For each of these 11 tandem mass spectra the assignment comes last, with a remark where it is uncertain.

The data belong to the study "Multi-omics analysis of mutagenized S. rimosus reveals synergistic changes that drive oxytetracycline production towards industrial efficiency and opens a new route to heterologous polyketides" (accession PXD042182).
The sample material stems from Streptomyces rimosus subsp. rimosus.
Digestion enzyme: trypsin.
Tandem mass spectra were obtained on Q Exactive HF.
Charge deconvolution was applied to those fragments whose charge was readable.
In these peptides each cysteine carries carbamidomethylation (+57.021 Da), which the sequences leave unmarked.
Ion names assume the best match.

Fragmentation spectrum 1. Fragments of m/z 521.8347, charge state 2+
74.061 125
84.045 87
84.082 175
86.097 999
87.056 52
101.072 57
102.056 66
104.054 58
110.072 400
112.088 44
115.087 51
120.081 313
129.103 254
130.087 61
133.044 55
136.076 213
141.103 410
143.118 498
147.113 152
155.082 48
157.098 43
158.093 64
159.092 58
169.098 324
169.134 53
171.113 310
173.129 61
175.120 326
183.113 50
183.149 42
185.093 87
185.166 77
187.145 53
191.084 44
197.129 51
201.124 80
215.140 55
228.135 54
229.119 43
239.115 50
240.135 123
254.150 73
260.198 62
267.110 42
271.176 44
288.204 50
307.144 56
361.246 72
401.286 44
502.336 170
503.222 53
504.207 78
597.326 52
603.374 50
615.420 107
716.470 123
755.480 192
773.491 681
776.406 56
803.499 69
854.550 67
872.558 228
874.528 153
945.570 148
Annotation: 175.120 y1 +R; 288.204 y2 +L; 401.286 y3 +L; 502.336 y4 +T; 615.420 y5 +L; 716.470 y6 +T; 773.491 y7 +G; 872.558 y8 +V; 171.113 b2 +GL; 158.093 y1-NH3; 271.176 y2-NH3; 854.550 y8-H2O; 143.118 a2; 129.103 internal-VG-CO; 157.098 internal-VG; 187.145 internal-TL-CO; 197.129 internal-TL-H2O; 215.140 internal-TL; 74.061 imm. T; 86.097 imm. L/I; 112.088 imm. R-NH3
Match: GLVGTLTLLR
Confidence in the match: very strong, 99%
Intensity explained: 49%
From protein: DNA-binding protein (SRIMR7_30495, A0ABY3ZDH2)

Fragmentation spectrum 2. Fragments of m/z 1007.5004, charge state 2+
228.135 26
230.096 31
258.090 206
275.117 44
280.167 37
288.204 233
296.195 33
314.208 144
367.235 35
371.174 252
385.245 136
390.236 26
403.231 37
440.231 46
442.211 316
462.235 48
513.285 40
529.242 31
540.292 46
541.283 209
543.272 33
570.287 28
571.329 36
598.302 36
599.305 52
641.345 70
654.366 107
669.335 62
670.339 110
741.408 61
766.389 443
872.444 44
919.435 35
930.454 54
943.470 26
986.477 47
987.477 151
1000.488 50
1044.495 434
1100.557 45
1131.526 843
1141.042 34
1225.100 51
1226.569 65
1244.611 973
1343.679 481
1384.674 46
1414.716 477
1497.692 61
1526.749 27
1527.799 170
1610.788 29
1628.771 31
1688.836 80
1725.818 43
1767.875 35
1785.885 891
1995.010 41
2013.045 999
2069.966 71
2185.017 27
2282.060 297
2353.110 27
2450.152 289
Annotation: 403.231 y3 +EVR; 872.444 y8; 943.470 y9 +A; 1000.488 y10 +G; 1343.679 y13 +MVL; 1414.716 y14 +A; 598.302 y12-NH3^2
Match: EDAGRAAMVLGAGPVSEEVR
Confidence in the match: strong, 85%
Intensity explained: 12%
From protein: Chromosome partition protein Smc (smc1, A0ABY3YXK2)

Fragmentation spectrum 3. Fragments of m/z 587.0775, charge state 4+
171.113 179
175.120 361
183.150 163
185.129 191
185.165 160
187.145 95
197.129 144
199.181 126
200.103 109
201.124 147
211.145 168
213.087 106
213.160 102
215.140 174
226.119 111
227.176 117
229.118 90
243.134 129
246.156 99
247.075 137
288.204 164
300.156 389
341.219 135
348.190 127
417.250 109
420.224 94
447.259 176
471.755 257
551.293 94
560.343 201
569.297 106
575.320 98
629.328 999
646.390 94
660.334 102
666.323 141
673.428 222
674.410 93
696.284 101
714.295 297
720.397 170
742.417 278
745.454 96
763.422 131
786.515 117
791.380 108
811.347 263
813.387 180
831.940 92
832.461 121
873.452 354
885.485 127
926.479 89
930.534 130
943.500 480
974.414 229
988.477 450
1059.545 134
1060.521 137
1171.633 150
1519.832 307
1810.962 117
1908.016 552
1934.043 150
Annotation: 471.755 y8^2; 763.422 y13^2; 831.940 y14^2 +H; 1934.043 y17 +VAT; 171.113 b2 +VA
Match: VAQLVATHIELLDARPDQLDK
Confidence in the match: moderate, 70%

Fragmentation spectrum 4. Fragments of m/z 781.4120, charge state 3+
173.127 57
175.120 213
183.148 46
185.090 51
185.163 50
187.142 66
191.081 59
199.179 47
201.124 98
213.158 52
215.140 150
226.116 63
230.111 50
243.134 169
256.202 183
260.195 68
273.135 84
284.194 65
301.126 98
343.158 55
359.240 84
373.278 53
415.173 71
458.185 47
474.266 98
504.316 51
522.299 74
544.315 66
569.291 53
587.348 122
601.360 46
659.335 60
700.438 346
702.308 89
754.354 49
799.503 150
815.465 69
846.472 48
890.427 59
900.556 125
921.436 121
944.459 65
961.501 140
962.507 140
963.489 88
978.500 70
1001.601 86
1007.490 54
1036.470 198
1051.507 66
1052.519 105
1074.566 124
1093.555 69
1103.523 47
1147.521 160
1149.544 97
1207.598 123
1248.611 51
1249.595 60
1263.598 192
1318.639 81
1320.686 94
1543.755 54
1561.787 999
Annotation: 175.120 y1 +R; 359.240 y3 +AL; 474.266 y4 +D; 587.348 y5 +L; 700.438 y6 +L; 799.503 y7 +V; 900.556 y8 +T; 1001.601 y9 +T; 201.124 b2 +IS; 1052.519 b10; 963.489 y18-NH3^2; 173.127 a2
Match: ISAQLTHADDTSTTTVLLDALR
Confidence in the match: strong, 90%
Intensity explained: 23%
From protein: Arginine decarboxylase (speA, A0ABY3ZH06)

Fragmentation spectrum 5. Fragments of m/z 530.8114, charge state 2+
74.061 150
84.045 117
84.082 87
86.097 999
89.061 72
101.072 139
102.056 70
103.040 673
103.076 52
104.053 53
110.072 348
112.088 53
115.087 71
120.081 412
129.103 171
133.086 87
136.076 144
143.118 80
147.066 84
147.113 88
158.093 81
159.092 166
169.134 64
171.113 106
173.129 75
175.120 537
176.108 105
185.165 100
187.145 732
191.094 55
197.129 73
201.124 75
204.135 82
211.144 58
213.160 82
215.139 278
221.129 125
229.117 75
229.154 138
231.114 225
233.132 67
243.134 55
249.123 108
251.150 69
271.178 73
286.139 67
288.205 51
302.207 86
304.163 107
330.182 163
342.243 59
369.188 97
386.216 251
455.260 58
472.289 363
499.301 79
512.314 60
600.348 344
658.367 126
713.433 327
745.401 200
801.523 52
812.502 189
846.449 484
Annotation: 175.120 y1 +R; 386.216 y4 +PGG; 499.301 y5 +L; 600.348 y6 +T; 713.433 y7 +L; 812.502 y8 +V; 249.123 b2 +FT; 158.093 y1-NH3; 369.188 y4-NH3; 231.114 b2-H2O; 330.182 b3-H2O; 221.129 a2; 74.061 imm. T; 86.097 imm. L/I; 112.088 imm. R-NH3; 120.081 imm. F
Match: FTVLTLPGGR
Confidence in the match: very strong, 99%
Intensity explained: 39%
From protein: Linear gramicidin synthase subunit B (lgrB7, A0ABY3Z138)

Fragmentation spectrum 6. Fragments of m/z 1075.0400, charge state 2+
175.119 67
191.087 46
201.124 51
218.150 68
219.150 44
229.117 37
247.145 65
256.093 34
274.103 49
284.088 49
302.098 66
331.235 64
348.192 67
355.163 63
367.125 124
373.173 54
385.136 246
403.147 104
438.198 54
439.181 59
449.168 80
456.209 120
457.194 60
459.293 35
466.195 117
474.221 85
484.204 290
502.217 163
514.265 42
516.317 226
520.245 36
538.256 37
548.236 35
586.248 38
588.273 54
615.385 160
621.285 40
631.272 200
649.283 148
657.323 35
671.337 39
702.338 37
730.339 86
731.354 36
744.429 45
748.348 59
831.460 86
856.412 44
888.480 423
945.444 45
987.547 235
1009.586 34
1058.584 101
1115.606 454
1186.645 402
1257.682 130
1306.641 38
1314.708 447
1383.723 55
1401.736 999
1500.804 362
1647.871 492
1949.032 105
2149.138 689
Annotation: 218.150 y2 +AK; 331.235 y3 +I; 459.293 y4 +Q; 516.317 y5 +G; 615.385 y6 +V; 744.429 y7 +E; 831.460 y8 +S; 888.480 y9 +G; 987.547 y10 +V; 1058.584 y11 +A; 1115.606 y12 +G; 1186.645 y13 +A; 1257.682 y14 +A; 1314.708 y15 +G; 1401.736 y16 +S; 1500.804 y17 +V; 1647.871 y18 +F; 302.098 b3 +EGD; 403.147 b4 +T; 502.217 b5 +V; 649.283 b6 +F; 748.348 b7 +V; 201.124 y2-NH3; 1383.723 y16-H2O; 284.088 b3-H2O; 385.136 b4-H2O; 484.204 b5-H2O; 631.272 b6-H2O; 730.339 b7-H2O; 274.103 a3; 474.221 a5; 621.285 a6; 219.150 internal-VF-CO; 229.117 internal-EV; 247.145 internal-VF; 348.192 internal-TVF; 373.173 internal-GDTV
Match: EGDTVFVSGAAGAVGSEVGQIAK
Confidence in the match: very strong, 99%
Intensity explained: 76%
From protein: NADP-dependent oxidoreductase YfmJ (yfmJ3, A0ABY3Z913)

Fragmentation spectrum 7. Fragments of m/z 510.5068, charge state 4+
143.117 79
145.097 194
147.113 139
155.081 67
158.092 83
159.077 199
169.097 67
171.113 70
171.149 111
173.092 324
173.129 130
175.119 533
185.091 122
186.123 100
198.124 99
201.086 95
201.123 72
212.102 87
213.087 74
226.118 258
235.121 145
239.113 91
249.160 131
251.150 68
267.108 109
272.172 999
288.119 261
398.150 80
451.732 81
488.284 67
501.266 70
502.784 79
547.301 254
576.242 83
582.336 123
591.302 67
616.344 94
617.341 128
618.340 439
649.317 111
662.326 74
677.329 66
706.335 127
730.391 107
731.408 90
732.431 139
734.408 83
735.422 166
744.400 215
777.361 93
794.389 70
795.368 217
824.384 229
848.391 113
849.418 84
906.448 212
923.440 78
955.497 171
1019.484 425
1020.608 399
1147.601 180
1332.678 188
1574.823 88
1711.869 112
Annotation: 175.119 y1 +R; 1147.601 y9; 1332.678 y11 +GQ; 1574.823 y13 +EI; 1711.869 y14 +H; 955.497 y16^2 +TP; 158.092 y1-NH3; 662.326 y5-NH3; 213.087 b2-H2O; 576.242 b5-H2O
Match: ETPHEIGQSRPQFTQQR
Confidence in the match: strong, 90%
Intensity explained: 16%
From protein: WXG100 family type VII secretion target (SRIMR7_10650, A0ABY3YY10)

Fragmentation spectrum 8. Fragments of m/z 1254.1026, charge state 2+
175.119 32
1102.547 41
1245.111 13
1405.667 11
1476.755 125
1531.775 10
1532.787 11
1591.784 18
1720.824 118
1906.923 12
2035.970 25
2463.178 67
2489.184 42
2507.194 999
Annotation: 175.119 y1 +R; 1102.547 y10; 1476.755 y13 +FAR; 1591.784 y14 +D; 1720.824 y15 +E; 2035.970 y18 +LSD; 1405.667 b13; 1245.111 parent-H2O^2; 2507.194 parent
Match: TAVAELSDEDFARPSGCAGWLVR
Confidence in the match: strong, 90%
Intensity explained: 91%
From protein: Mycothiol-dependent maleylpyruvate isomerase metal-binding domain-containing protein (SRIMR7_37675, A0ABY3ZCN6)

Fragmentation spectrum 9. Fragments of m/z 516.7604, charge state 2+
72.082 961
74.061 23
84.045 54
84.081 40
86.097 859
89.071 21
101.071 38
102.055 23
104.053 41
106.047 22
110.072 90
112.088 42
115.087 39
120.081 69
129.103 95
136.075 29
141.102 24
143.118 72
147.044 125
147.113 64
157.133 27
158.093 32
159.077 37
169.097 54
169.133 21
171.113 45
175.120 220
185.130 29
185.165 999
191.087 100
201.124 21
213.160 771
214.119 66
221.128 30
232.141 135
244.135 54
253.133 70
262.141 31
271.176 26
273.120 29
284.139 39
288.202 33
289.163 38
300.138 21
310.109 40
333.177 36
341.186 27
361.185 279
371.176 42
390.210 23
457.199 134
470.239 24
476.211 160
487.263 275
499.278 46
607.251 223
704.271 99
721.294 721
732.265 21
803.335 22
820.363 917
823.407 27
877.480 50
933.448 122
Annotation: 175.120 y1 +R; 232.141 y2 +G; 361.185 y3 +E; 476.211 y4 +D; 607.251 y5 +M; 721.294 y6 +N; 820.363 y7 +V; 933.448 y8 +L; 213.160 b2 +VL; 158.093 y1-NH3; 704.271 y6-NH3; 803.335 y7-NH3; 185.165 a2; 214.119 internal-VN; 72.082 imm. V; 84.045 imm. E-H2O; 86.097 imm. L/I; 102.055 imm. E; 104.053 imm. M; 112.088 imm. R-NH3
Match: VLVNMDEGR
Confidence in the match: very strong, 99%
Intensity explained: 75%
From protein: Pyridoxamine 5'-phosphate oxidase (SRIMR7_10420, A0ABY3YYX6)

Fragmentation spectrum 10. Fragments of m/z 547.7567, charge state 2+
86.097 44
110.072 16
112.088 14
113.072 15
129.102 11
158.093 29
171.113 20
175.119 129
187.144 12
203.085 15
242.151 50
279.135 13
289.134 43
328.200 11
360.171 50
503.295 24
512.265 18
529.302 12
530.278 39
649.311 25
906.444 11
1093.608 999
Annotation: 175.119 y1 +R; 649.311 y6; 906.444 y9 +GSL; 158.093 y1-NH3; 86.097 imm. L/I; 112.088 imm. R-NH3
Match: GMGSLGAMQSR
Confidence in the match: strong, 90%
Intensity explained: 16%
From protein: Inosine-5'-monophosphate dehydrogenase (guaB2, A0ABY3Z4R1)

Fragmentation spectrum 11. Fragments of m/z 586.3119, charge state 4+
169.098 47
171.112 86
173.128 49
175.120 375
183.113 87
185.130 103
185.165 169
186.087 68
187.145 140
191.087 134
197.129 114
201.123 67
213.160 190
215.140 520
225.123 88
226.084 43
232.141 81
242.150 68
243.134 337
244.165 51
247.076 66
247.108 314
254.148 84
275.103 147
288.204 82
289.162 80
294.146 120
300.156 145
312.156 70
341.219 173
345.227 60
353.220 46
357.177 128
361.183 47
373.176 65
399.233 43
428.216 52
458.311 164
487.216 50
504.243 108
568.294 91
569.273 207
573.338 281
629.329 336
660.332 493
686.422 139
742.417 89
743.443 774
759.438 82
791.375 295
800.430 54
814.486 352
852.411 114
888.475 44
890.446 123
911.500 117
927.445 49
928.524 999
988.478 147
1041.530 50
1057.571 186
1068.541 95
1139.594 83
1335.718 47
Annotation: 504.243 y4; 660.332 y6 +GV; 791.375 y7 +M; 890.446 y8 +V; 213.160 b2 +VL; 1139.594 b11; 373.176 y3-NH3; 487.216 y4-NH3; 1335.718 b13-H2O; 911.500 b18-NH3^2; 185.165 a2
Match: VLISAPAKDEDITVVMGVNQDK
Confidence in the match: strong, 90%
Intensity explained: 17%
From protein: Glyceraldehyde-3-phosphate dehydrogenase 2 (gap2, A0ABY3Z951)